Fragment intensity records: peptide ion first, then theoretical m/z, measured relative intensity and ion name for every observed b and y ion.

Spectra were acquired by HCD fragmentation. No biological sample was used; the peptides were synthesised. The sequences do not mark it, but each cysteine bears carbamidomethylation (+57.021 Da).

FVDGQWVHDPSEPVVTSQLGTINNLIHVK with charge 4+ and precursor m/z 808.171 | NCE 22
(147.113,2) (y1)
(247.144,28) (b2)
(362.171,5) (b3)
(383.240,4) (y3)
(542.746,2) (b9++)
(554.827,2) (y10++)
(611.691,28) (y17+++)
(634.788,2) (b11++)
(699.310,10) (b12++)
(716.067,2) (y20+++)
(747.836,4) (b13++)
(754.409,3) (y21+++)
(769.438,6) (y14++)
(818.973,5) (y15++)
(832.399,3) (b7)
(837.494,3) (y7)
(846.904,3) (b15++)
(895.145,5) (y24+++)
(917.033,21) (y17++)
(956.838,4) (y26+++)
(981.555,4) (y18++)
(995.181,45) (y27+++)
(995.502,100) (b27+++)
(1028.524,7) (b28+++)
(1073.597,3) (y20++)
(1108.647,3) (y10)
(1397.612,6) (b12)

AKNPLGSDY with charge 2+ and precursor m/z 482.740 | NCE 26
(182.081,100) (y1)
(200.139,27) (b2)
(297.108,34) (y2)
(314.182,16) (b3)
(384.140,5) (y3)
(411.235,1) (b4)
(441.162,14) (y4)
(524.319,25) (b5)
(554.246,4) (y5)
(581.341,8) (b6)
(651.298,19) (y6)
(668.373,8) (b7)
(765.341,17) (y7)
(783.400,37) (b8)
(893.436,4) (y8)

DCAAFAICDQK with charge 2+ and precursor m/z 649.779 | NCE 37
(147.113,11) (y1)
(275.171,36) (y2)
(276.065,100) (b2)
(347.102,65) (b3)
(390.198,23) (y3)
(418.139,15) (b4)
(550.229,79) (y4)
(565.208,3) (b5)
(663.313,36) (y5)
(734.350,37) (y6)
(881.419,37) (y7)
(952.456,21) (y8)
(1023.493,15) (y9)

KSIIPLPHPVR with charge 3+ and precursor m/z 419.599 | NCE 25
(175.119,6) (y1)
(186.124,2) (y3++)
(216.134,5) (b2)
(254.653,4) (y4++)
(270.181,7) (b5++)
(274.187,1) (y2)
(303.180,67) (y5++)
(329.218,3) (b3)
(359.722,3) (y6++)
(371.240,81) (y3)
(375.250,1) (b7++)
(408.248,100) (y7++)
(442.302,28) (b4)
(443.779,11) (b8++)
(464.790,34) (y8++)
(508.299,19) (y4)
(521.332,6) (y9++)
(539.355,16) (b5)
(564.848,21) (y10++)
(605.352,92) (y5)
(652.439,33) (b6)
(718.436,6) (y6)
(749.492,8) (b7)
(815.489,100) (y7)
(928.573,5) (y8)

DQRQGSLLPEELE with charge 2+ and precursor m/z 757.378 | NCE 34
(148.060,21) (y1)
(244.093,1) (b2)
(261.145,24) (y2)
(336.657,1) (b6++)
(390.187,4) (y3)
(393.199,2) (b7++)
(400.194,5) (b3)
(449.741,4) (b8++)
(498.267,3) (b9++)
(519.230,1) (y4)
(528.253,2) (b4)
(562.788,2) (b10++)
(585.274,2) (b5)
(616.282,45) (y5)
(627.310,4) (b11++)
(672.306,4) (b6)
(729.367,4) (y6)
(785.390,26) (b7)
(898.474,100) (b8)
(995.527,1) (b9)
(1124.569,8) (b10)
(1253.612,13) (b11)
(1270.664,1) (y11)
(1366.696,1) (b12)

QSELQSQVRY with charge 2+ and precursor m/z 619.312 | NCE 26
(182.081,13) (y1)
(216.098,18) (b2)
(338.182,28) (y2)
(345.140,15) (b3)
(390.704,4) (y6++)
(437.251,17) (y3)
(447.246,6) (y7++)
(458.225,12) (b4)
(511.767,2) (y8++)
(528.775,17) (b9++)
(565.309,17) (y4)
(586.283,4) (b5)
(652.341,100) (y5)
(673.315,2) (b6)
(780.400,64) (y6)
(893.484,28) (y7)
(900.442,1) (b8)
(1022.527,27) (y8)
(1109.559,12) (y9)

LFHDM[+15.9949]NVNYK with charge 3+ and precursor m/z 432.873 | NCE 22
(147.113,6) (y1)
(257.126,4) (b4++)
(261.160,2) (b2)
(262.147,2) (y4++)
(310.176,8) (y2)
(319.169,1) (y5++)
(330.644,4) (b5++)
(387.666,7) (b6++)
(392.687,5) (y6++)
(398.219,3) (b3)
(424.219,48) (y3)
(437.200,4) (b7++)
(450.200,1) (y7++)
(494.221,2) (b8++)
(513.246,6) (b4)
(518.729,20) (y8++)
(523.287,13) (y4)
(575.753,1) (b9++)
(592.264,100) (y9++)
(637.330,8) (y5)
(660.281,5) (b5)
(774.324,13) (b6)
(784.366,2) (y6)
(873.392,1) (b7)
(899.393,6) (y7)
(987.435,1) (b8)

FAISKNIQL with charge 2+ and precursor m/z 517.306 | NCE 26
(132.102,16) (y1)
(219.113,100) (b2)
(260.160,12) (y2)
(332.197,12) (b3)
(373.245,1) (y3)
(387.729,4) (b7++)
(408.253,14) (y7++)
(419.229,5) (b4)
(451.758,13) (b8++)
(487.287,3) (y4)
(547.324,3) (b5)
(615.382,13) (y5)
(661.367,10) (b6)
(702.414,80) (y6)
(774.451,30) (b7)
(815.499,98) (y7)
(886.536,26) (y8)
(902.509,16) (b8)

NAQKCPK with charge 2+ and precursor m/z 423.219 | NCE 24
(147.113,49) (y1)
(186.087,35) (b2)
(244.166,29) (y2)
(314.146,15) (b3)
(330.679,19) (y5++)
(366.197,100) (y6++)
(404.196,29) (y3)
(532.291,57) (y4)
(602.271,13) (b5)
(660.350,73) (y5)
(731.387,16) (y6)